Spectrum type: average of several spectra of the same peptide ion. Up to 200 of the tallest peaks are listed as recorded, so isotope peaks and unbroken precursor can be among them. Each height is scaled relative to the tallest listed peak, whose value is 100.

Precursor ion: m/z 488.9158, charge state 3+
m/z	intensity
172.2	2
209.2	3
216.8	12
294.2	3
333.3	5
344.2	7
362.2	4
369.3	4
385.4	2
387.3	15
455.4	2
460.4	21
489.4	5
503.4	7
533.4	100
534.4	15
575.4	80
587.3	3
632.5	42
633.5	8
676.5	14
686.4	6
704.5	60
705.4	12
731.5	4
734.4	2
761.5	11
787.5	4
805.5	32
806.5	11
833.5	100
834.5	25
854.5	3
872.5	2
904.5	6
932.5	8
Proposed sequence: GRFVDEEVTGLDK, probability 99%
Elemental formula: C63H101N17O23
Share of listed intensity explained: 81%
Stretches of unproven order: G1-V4, G10-K13
Ion assignments: 216.8 -> y4++, 333.3 -> a3, 460.4 -> b4, 503.4 -> y9++, 533.4 -> y5, 534.4 -> y5 M+1, 575.4 -> b5, 632.5 -> y6, 633.5 -> y6 M+1, 676.5 -> a6, 686.4 -> b6-H2O, 704.5 -> b6 or y12++, 761.5 -> y7, 833.5 -> b7, 834.5 -> b7 M+1, 872.5 -> y8-H2O, 932.5 -> b8

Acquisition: This one is from Zea mays. The fragments were produced by HCD. Fragment m/z values are accurate only to about 0.5.